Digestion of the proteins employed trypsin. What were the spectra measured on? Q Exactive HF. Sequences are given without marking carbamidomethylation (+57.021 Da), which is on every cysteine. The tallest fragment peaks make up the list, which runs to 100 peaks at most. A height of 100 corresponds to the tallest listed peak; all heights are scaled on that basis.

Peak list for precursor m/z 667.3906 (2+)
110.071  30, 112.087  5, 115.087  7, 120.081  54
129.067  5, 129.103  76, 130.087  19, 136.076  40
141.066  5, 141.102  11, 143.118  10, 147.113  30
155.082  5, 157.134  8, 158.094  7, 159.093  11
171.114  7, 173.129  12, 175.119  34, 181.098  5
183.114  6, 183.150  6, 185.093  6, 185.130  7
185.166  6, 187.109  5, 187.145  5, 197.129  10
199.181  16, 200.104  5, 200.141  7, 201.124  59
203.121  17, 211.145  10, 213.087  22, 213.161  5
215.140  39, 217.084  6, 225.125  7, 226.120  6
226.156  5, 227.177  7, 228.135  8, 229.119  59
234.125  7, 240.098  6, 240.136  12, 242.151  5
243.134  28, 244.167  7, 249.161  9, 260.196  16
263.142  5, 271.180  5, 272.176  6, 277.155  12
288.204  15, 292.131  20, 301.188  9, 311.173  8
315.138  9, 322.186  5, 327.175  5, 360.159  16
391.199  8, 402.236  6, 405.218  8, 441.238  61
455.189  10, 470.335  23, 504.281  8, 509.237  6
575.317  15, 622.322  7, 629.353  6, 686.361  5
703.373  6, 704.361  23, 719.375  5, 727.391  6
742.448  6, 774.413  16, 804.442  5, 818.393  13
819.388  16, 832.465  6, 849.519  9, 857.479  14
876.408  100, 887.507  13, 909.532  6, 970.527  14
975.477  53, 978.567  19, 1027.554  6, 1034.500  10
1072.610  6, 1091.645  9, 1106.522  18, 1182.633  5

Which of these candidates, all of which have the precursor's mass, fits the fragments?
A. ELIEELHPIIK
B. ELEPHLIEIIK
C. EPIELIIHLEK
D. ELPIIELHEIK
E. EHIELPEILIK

Candidate A. For the b and y ions, the match counts are 8 for A, 6 for B, 1 for C, 4 for D and 5 for E.

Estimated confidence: 0.99
Ion assignments: 110.071 [imm(H)], 129.103 [y1-H2O], 130.087 [y1-NH3], 147.113 [y1], 215.140 [a2], 225.125 [b2-H2O], 243.134 [b2], 260.196 [y2], 470.335 [y4], 727.391 [b6], 849.519 [y7], 978.567 [y8], 1091.645 [y9]